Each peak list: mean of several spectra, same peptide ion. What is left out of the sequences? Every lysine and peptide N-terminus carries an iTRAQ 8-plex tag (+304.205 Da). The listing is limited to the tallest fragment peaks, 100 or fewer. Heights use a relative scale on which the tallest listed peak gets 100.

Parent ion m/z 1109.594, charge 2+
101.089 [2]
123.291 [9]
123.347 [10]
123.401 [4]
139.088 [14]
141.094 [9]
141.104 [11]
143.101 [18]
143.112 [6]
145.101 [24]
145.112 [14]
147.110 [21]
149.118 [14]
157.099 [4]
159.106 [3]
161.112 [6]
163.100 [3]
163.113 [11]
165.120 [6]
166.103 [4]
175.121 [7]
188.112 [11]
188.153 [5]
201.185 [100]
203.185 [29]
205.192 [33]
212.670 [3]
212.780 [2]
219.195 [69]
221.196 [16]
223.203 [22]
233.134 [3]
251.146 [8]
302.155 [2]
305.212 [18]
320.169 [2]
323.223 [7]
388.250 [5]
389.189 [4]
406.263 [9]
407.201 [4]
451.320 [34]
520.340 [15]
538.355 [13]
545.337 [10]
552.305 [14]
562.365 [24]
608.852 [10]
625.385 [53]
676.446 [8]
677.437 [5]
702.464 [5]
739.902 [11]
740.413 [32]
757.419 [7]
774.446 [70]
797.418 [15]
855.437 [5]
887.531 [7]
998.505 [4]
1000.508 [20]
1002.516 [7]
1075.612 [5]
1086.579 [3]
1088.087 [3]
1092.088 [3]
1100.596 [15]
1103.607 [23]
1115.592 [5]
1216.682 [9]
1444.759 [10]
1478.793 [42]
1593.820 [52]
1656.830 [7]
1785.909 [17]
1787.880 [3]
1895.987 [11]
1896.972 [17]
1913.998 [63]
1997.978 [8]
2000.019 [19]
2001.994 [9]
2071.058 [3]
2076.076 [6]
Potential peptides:
1) TRPDLSEIFDDSSK [0.99]
Formula: C82[13C]14H156N24[15N]2O33; Monoisotopic mass: 2217.1739 Da; Bond coverage: 11 of 13; From protein: Phosphate acetyltransferase (pta, P0A9M8); Protein positions: 185-198; Protein's organism: Escherichia coli
Peaks accounted for: 451.320 (y1) | 538.355 (y2) | 625.385 (y3) | 740.413 (y4) | 855.437 (y5) | 1002.516 (y6) | 1115.592 (y7) | 1444.759 (y10) | 1656.830 (y12) | 406.263 (b1) | 562.365 (b2) | 774.446 (b4) | 887.531 (b5) | 1103.607 (b7) | 552.305 (b7 2+) | 1216.682 (b8) | 608.852 (b8 2+) | 1478.793 (b10) | 739.902 (b10 2+) | 1593.820 (b11) | 797.418 (b11 2+) | 520.340 (y2-H2O) | 545.337 (b2-NH3) | 757.419 (b4-NH3) | 1086.579 (b7-NH3) | 1075.612 (a7) | 1100.596 (precursor-H2O 2+) | 305.212 (intact tag)

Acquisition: Material from Escherichia coli was analysed. The method of fragmentation was HCD.